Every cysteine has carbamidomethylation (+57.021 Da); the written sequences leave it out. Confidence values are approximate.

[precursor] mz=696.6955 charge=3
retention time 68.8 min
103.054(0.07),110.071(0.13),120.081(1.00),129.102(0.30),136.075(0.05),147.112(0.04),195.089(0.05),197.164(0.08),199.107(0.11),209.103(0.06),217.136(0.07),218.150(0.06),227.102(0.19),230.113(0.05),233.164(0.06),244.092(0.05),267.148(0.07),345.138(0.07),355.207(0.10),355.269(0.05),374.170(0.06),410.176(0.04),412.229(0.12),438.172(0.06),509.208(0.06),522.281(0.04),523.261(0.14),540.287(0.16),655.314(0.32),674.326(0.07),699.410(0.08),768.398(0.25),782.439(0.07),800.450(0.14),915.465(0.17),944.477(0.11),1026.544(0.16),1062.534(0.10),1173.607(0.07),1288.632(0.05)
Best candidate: KILTQDTPEFFIDQGHAK [0.99]
Formula: C95H146N24O29
Calculated mass: 2087.0688 Da
Error: -2.0 ppm
Matched intensity: 84%
Cleavages seen: 11 of 17
Organism: Homo sapiens
Neutral mass: 2087.065 Da
Matched peaks:
120.081 → imm(F)
655.314 → y6
129.102 → y1-H2O
768.398 → y7
227.102 → int PE
915.465 → y8
540.287 → y5
1026.544 → b9
800.450 → b7
523.261 → y5-NH3
110.071 → imm(H)
412.229 → y4
199.107 → int TP
1062.534 → y9
355.207 → y3
1173.607 → b10
782.439 → b7-H2O
345.138 → int TQD
438.172 → int DQGH
374.170 → int PEF
218.150 → y2
209.103 → int HA
1288.632 → y11
230.113 → int TQ
355.269 → b3
195.089 → int GH
244.092 → int QD
147.112 → y1

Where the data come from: Species listed for the study: Mycobacterium tuberculosis and Homo sapiens. Protease: trypsin. Instrument: Q Exactive (fragmentation by HCD).